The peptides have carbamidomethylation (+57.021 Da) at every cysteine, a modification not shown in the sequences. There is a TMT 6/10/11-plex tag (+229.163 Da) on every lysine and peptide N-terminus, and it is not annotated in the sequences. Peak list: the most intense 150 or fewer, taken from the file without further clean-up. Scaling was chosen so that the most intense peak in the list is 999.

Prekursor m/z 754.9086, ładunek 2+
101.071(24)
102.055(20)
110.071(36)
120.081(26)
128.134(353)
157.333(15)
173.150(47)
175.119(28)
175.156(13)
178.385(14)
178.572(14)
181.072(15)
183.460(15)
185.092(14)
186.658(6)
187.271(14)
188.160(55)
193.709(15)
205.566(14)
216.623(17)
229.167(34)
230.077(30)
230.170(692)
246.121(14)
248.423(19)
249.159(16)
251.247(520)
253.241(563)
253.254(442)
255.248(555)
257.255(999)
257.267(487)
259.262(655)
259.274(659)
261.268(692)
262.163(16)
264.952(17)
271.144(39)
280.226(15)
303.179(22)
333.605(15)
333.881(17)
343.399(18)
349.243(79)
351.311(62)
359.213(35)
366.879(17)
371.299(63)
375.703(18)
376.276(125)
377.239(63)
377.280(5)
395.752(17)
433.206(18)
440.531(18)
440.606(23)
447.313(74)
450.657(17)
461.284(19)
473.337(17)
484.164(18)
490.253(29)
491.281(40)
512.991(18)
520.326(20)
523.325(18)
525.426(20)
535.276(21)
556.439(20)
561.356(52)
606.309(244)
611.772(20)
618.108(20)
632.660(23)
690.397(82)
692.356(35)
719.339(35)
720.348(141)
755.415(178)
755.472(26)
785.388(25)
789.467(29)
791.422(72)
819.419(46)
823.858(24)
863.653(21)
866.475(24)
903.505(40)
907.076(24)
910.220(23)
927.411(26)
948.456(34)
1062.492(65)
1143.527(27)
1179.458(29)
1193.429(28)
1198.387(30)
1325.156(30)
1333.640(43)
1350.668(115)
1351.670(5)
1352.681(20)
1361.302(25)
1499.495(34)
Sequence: FNDNVENAK
Posterior probability: 90%
Runners-up: none
Mods: only the fixed ones
Monoisotopic mass: 1507.8037 Da
Intensity explained: 23%
Cleavages seen: 8 of 8
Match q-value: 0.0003
Precursor neutral mass: 1507.803 Da
Residues the ladder does not order: none
Fragment matches: 230.170 tag ion, 128.134 reporter, 606.309 b3+, 720.348 b4+, 376.276 y1+, 690.397 y4+, 349.243 a1+, 447.313 y2+, 791.422 a5+, 377.239 b1+, 561.356 y3+, 819.419 b5+, 491.281 b2+, 903.505 y6+, 692.356 a4+, 948.456 b6+, 789.467 y5+, 120.081 imm. F, 102.055 imm. E, 377.280 y1+ isotope

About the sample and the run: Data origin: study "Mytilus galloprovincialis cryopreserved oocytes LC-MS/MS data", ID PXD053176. Derived from Mytilus galloprovincialis. Enzyme: trypsin. What were the spectra measured on? LTQ Orbitrap Elite.